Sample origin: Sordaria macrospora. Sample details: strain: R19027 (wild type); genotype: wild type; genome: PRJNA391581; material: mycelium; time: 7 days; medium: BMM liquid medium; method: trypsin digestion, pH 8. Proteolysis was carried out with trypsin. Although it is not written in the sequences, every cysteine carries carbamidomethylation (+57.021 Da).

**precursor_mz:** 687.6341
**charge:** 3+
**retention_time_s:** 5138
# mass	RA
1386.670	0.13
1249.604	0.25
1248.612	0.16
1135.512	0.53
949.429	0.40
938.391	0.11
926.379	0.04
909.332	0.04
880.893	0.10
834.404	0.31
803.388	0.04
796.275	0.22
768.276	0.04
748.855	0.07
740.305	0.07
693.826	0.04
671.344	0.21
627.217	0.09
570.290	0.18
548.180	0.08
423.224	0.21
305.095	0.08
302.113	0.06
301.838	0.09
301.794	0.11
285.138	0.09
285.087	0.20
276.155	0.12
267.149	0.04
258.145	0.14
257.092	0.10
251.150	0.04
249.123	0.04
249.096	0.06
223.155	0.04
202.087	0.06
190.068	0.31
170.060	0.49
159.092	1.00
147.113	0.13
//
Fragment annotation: y1 = 147.113, y2 = 276.155, y3 = 423.224, y4 = 570.290, y5 = 671.344, y6 = 834.404, y7 = 949.429, y8 = 1135.512, b2 = 302.113, b4 = 548.180, b7 = 926.379, y2-H2O = 258.145, y11-NH3++ = 748.855, b6-NH3 = 796.275, internal HL-CO = 223.155, internal TF = 249.123, internal HL = 251.150, immonium W = 159.092
Putative peptide: WDDMQHLWDYTFFEK (0.99)
Modifications: none
Molecular formula: C98H125N21O27S
Error: +1.5 ppm
Share of listed intensity explained: 59%
Protein: Actin-related protein 2 (SMACR_06923, A0A8S8ZVW7)
Residues: 86-100
Protein's organism: Sordaria macrospora
Measured neutral mass: 2059.880 Da
Residues whose order the peaks leave open: W1-D2, D3-M4, Q5-L7